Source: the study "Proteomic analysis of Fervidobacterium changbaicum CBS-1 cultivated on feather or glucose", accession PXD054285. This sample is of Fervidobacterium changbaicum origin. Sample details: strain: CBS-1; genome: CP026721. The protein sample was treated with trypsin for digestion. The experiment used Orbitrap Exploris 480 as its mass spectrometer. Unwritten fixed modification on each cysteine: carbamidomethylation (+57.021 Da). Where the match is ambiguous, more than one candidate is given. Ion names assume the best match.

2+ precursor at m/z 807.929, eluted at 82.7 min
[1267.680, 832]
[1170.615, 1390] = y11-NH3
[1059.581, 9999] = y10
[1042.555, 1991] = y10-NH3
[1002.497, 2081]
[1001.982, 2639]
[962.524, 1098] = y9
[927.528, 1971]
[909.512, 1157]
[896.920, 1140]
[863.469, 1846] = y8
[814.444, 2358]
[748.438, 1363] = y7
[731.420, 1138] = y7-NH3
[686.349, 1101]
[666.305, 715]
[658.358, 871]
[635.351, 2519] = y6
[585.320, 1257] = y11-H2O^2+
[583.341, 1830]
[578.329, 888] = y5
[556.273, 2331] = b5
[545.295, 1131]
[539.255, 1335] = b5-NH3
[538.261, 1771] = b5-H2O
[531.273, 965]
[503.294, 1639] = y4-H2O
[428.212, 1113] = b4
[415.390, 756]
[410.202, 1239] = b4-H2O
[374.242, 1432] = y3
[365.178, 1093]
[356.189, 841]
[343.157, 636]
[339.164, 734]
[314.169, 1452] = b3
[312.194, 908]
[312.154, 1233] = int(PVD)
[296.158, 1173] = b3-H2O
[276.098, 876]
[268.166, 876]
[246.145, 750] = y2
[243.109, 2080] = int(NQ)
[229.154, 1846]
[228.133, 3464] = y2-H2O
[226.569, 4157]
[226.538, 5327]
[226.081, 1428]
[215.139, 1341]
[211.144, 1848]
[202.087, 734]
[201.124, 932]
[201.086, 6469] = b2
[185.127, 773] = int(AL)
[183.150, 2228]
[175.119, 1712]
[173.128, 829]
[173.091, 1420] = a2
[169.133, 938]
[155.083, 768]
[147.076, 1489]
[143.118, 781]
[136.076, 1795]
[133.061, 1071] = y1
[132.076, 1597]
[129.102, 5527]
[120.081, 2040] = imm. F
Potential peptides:
1. EALNQPVDLGGFKLN - very strong
Modifications: none
Molecular formula: C72H115N19O23
Monoisotopic mass: 1613.8413 Da
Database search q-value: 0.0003
From protein: Uncharacterized protein (CBS1_04960, A0ABX5QRW9)
Organism: Fervidobacterium changbaicum
Observed mass: 1613.843 Da
Order taken from the database: E1-A2, G11-F12